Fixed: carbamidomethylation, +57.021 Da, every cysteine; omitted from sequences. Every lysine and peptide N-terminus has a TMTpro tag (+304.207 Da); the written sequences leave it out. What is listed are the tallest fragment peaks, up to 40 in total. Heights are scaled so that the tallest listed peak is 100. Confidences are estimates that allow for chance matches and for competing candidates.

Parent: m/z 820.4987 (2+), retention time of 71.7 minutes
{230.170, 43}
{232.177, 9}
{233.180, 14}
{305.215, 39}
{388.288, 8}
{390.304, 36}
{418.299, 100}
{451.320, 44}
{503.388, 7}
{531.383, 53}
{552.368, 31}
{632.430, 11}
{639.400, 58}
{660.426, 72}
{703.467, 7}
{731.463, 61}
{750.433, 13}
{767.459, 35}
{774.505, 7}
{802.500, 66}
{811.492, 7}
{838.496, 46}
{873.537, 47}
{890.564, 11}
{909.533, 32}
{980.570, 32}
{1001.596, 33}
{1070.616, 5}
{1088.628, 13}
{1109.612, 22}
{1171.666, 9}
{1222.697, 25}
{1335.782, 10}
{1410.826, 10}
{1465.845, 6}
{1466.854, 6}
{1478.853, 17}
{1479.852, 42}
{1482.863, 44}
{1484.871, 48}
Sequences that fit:
- LLEAAAQSTK | confident
Mods: only the fixed ones
Formula: C60[13C]14H128N14[15N]4O22
Calculated mass: 1638.9802 Da
Error: +1.6 ppm
Explained intensity: 77%
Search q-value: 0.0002
Protein match: Plectin (PLEC, Q15149)
Organism: Homo sapiens
Observed mass: 1638.983 Da
Order not fixed by the main ion series: none
Peak assignments: 305.215 = cleaved tag; 390.304 = a1; 418.299 = b1; 451.320 = y1; 503.388 = a2; 531.383 = b2; 552.368 = y2; 632.430 = a3; 639.400 = y3; 660.426 = b3; 703.467 = a4; 731.463 = b4; 750.433 = y4-NH3; 767.459 = y4; 774.505 = a5; 802.500 = b5; 811.492 = p-H2O²⁺; 838.496 = y5; 873.537 = b6; 909.533 = y6; 980.570 = y7; 1001.596 = b7; 1070.616 = b8-H2O; 1088.628 = b8; 1109.612 = y8; 1171.666 = b9-H2O; 1222.697 = y9

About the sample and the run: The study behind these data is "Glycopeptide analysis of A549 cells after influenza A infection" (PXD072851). Sample details: organism: Homo sapiens; influenza A virus; strain: A549; material: cells; fraction: F14. The digestion used trypsin. Fragmentation used: HCD.